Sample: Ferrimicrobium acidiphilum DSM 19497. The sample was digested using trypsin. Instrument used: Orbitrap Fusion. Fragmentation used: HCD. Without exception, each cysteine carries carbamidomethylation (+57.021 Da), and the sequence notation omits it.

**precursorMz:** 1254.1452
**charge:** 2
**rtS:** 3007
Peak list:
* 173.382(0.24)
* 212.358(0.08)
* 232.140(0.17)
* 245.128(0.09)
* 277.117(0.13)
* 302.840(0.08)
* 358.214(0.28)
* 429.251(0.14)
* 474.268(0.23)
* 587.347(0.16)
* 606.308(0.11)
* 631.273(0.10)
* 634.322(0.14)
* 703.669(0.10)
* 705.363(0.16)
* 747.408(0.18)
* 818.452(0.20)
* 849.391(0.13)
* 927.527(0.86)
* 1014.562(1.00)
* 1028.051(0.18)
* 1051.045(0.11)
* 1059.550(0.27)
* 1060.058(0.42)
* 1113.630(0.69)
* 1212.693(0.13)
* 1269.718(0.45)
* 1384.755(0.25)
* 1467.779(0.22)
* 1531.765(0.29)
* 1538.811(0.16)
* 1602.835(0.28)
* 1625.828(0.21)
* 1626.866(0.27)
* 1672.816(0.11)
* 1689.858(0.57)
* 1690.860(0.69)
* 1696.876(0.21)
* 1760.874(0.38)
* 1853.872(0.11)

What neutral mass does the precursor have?
Using (m/z − 1.00728) × 2, the mass is 2506.276 Da.

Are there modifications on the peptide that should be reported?
Yes, this peptide has oxidation on M10.

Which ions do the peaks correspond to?
232.14: y2, 474.27: y4, 587.35: y5, 927.53: y9, 1014.56: y10, 1113.63: y11, 1212.69: y12, 1269.72: y13, 1384.76: y14, 1531.77: y15, 1602.84: y16, 1689.86: y17, 1760.87: y18, 1059.55: y21^2+, 277.12: b2, 634.32: b5, 747.41: b6, 818.45: b7, 1467.78: y15-CH4SO, 1538.81: y16-CH4SO, 1672.82: y17-NH3, 1051.05: y21-NH3^2+, 245.13: int PF, 358.21: int LPF, 429.25: int PFLA, 1060.06: y21^2+ isotope, 1690.86: y17 isotope

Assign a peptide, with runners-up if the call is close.
1. FELPFLASAM(ox)DGVVSPATAIEIGR: 99%

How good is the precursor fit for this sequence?
Compared with the calculated m/z (1254.1462), the error amounts to -0.8 ppm.

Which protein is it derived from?
Putative oxidoreductase (FEAC_05060, A0A0D8FWX2), residues 46 to 69.